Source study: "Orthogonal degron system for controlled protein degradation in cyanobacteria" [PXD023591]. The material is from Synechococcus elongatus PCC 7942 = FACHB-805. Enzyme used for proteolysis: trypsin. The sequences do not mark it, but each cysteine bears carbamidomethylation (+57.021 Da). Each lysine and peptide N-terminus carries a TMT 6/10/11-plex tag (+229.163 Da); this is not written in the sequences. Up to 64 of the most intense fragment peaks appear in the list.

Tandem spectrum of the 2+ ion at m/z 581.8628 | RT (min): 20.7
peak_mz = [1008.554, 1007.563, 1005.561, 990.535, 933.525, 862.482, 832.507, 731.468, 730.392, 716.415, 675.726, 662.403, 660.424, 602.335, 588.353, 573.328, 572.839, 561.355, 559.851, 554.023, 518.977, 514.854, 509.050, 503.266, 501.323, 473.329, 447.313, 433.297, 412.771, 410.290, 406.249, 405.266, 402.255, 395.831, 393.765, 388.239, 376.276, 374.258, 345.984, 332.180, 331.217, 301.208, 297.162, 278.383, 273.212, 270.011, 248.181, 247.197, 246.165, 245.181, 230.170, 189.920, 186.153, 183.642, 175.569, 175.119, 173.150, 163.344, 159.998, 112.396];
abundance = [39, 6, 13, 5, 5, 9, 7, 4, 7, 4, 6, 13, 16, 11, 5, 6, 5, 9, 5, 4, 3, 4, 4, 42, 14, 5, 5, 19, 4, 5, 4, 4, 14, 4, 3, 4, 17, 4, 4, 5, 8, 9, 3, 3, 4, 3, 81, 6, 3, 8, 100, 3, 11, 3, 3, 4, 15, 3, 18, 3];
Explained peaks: y1 +K = 376.276, y2 +A = 447.313, y4 +SQ = 662.403, y6 +AV = 832.507, b1 +T = 331.217, b2 +A = 402.255, b3 +V = 501.323, b4 +S = 588.353, b5 +Q = 716.415, a2 = 374.258, a3 = 473.329, tag ion = 230.170
Best match: TAVSQAK
How sure: high
Chemical formula: C45[13C]8H93N11[15N]2O15; Calculated monoisotopic mass: 1161.7123 Da; Observed mass: 1161.711 Da